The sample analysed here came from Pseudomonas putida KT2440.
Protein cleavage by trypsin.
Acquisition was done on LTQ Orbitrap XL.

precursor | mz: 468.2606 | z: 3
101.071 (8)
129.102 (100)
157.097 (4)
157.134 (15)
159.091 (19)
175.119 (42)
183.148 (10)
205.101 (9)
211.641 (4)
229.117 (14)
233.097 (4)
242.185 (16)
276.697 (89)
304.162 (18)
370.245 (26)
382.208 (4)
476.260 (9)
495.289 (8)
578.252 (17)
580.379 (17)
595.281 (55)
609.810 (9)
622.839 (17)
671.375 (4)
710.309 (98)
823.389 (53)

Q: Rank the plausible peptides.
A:
1. LKQPILDQYER	confident, 99%

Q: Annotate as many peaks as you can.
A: 710.309 [y5], 595.281 [y4], 823.389 [y6], 175.119 [y1], 370.245 [b3], 304.162 [y2], 580.379 [b5], 578.252 [y4-NH3], 242.185 [b2], 229.117 [LD internal], 101.071 [immonium Q]